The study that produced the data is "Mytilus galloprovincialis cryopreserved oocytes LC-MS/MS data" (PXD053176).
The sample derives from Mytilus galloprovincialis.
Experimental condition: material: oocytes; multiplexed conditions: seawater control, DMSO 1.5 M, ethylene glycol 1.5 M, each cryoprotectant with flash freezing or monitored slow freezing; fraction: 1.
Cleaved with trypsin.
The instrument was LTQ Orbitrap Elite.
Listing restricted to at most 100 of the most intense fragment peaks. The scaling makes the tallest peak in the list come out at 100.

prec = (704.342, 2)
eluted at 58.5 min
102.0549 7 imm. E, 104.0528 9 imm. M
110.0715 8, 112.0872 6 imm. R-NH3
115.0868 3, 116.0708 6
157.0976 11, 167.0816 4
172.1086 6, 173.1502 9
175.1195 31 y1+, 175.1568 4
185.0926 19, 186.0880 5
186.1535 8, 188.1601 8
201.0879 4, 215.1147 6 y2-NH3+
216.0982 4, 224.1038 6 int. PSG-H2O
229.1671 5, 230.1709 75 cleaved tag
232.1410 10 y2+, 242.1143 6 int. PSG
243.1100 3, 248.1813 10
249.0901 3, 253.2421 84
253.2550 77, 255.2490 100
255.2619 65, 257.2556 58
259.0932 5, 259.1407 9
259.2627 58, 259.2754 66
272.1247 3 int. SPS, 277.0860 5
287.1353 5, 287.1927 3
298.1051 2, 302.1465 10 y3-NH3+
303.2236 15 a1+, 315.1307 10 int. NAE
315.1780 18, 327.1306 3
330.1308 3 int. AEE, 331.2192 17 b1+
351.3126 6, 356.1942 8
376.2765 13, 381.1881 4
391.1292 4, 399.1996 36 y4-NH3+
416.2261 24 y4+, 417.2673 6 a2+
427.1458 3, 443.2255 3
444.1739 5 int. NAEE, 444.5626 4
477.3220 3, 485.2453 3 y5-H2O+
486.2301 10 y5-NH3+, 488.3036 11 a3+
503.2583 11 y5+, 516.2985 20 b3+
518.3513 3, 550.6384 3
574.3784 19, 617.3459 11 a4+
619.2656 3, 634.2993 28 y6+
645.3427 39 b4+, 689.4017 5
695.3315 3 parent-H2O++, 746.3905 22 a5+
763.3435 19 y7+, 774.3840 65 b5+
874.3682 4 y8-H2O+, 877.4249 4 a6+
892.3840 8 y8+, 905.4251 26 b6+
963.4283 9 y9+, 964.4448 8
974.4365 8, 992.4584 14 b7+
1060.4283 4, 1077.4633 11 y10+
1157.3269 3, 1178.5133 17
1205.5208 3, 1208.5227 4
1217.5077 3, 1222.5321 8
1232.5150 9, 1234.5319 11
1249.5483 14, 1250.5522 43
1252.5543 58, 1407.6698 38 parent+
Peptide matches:
1. (+229.16)-TNAEEMSPSGR (0.99)
Mods: a TMT 6/10/11-plex tag on the N-terminus
Formula: C53[13C]4H95N16[15N]O22S
Theoretical neutral mass: 1406.6663 Da